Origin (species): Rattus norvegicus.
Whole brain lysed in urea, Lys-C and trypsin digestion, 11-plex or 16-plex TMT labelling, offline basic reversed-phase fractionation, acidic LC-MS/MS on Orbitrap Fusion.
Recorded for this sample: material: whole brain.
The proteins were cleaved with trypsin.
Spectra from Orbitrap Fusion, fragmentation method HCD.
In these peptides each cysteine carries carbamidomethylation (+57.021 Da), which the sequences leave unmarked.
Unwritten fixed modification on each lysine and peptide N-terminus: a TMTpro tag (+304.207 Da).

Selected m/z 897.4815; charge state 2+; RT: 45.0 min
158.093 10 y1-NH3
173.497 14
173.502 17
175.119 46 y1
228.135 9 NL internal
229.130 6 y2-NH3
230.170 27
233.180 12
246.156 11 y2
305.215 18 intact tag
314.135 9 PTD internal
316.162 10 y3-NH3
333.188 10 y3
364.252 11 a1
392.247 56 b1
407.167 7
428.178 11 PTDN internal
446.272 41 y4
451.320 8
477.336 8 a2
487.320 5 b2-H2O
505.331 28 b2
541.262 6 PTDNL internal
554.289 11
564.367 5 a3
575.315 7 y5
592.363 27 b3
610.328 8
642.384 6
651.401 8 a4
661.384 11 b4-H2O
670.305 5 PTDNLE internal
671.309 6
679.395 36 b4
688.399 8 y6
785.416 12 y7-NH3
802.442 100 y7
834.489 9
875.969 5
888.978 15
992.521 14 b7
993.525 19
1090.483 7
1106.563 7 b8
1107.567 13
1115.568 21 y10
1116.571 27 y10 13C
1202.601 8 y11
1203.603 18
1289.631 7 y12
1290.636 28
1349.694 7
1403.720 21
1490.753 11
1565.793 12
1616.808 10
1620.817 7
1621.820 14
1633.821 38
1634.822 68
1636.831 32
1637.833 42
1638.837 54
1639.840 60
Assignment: SLSSPTDNLELSAR [99%]
PTMs: only the fixed ones
Monoisotopic mass: 1792.9491 Da
Error: -0.4 ppm
Share of listed intensity explained: 50%
Bonds covered: 11 of 13
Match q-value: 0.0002
Source protein: ARF GTPase-activating protein GIT1 (Git1, Q9Z272)
Residues: 368-381
Protein's organism: Rattus norvegicus
Observed mass: 1792.948 Da